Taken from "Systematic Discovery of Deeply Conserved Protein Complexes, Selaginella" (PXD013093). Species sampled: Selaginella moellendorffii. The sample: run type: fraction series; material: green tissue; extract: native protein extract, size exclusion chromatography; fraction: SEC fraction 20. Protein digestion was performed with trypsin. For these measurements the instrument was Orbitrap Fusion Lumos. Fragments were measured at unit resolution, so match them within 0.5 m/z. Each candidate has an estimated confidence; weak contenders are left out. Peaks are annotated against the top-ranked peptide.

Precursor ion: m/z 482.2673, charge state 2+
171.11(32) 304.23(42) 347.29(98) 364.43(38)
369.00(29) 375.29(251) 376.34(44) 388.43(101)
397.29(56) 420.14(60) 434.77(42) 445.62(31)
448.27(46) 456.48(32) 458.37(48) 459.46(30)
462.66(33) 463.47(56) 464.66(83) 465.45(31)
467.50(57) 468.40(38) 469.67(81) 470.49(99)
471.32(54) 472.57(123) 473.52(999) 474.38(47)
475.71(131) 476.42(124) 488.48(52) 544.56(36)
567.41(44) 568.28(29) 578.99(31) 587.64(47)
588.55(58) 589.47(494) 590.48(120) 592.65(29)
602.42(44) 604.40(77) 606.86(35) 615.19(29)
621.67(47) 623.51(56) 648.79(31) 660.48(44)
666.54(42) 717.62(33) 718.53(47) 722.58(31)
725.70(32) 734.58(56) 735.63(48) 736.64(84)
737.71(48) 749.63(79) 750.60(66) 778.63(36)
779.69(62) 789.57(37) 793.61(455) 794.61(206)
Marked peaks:
| m/z | ion |
|---|---|
| 304.23 | y2 |
| 488.48 | y4 |
| 589.47 | y5 |
| 736.64 | y6 |
| 793.61 | y7 |
| 476.42 | b5 |
| 660.48 | b7 |
| 789.57 | b8 |
| 718.53 | y6-H2O |
| 388.43 | y7-H2O++ |
| 458.37 | b5-H2O |
| 347.29 | a4 |
| 375.29 | y3 or b4 |
| 473.52 | p-H2O++ |
| 590.48 | y5 13C |
| 737.71 | y6 13C |
| 794.61 | y7 13C |
Proposed peptide: GLGFTLAER
ID confidence: very strong, 99%
Modifications: none
Chemical formula: C43H70N12O13
Bonds covered: 6 of 8
Observed mass: 962.520 Da
Order not shown by the fragments: G1-L2, L6-A7